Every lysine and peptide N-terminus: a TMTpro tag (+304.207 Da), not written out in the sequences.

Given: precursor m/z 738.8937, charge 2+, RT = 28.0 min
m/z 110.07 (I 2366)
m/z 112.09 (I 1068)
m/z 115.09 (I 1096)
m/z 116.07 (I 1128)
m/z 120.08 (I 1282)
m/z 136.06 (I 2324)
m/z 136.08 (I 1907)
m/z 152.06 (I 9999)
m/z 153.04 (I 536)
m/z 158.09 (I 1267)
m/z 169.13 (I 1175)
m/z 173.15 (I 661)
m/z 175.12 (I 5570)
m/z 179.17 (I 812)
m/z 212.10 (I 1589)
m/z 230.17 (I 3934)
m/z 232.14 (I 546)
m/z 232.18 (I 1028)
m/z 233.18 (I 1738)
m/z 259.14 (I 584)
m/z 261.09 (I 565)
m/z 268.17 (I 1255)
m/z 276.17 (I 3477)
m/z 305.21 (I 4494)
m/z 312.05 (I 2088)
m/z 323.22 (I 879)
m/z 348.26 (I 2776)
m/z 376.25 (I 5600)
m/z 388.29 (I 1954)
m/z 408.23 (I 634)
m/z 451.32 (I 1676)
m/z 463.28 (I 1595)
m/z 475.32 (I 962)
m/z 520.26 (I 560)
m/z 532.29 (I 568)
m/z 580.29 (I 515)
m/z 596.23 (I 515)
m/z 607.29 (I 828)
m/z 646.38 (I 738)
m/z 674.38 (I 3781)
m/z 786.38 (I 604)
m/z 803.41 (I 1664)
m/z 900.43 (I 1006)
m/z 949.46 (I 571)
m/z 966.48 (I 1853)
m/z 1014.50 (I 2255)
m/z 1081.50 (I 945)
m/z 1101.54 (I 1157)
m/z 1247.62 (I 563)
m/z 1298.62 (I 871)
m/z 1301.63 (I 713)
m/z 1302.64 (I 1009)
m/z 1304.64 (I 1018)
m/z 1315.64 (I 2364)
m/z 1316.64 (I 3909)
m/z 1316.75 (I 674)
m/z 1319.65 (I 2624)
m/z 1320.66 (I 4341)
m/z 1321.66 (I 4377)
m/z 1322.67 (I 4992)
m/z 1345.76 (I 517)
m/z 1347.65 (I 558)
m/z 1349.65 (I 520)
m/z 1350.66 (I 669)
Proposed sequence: ASPNPVAMETR
Assignment confidence: very strong
Molecular formula: C56[13C]7H106N16[15N]2O20S | Mass error: +0.1 ppm | Bond coverage: 6 of 10 | Protein's organism: Homo sapiens | Residues whose order the peaks leave open: P3-N4, P5-V6, A7-E9
Fragment annotation:
  112.09 imm(R-NH3)
  158.09 y1-NH3
  175.12 y1
  259.14 y2-NH3
  268.17 int(PVA)
  276.17 y2
  305.21 intact tag
  348.26 a1
  376.25 b1
  408.23 int(PNPV)
  463.28 b2
  607.29 y5
  646.38 a4
  674.38 b4
  786.38 y7-NH3
  803.41 y7
  900.43 y8-NH3
  1014.50 y9
  1101.54 y10

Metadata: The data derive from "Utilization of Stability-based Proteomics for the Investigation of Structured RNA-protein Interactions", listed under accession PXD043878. Sample origin: Homo sapiens. Sample details: strain: LNCaP; material: nuclear lysate. The proteins were cleaved with trypsin. Instrument = Orbitrap Exploris 480; fragmentation = HCD.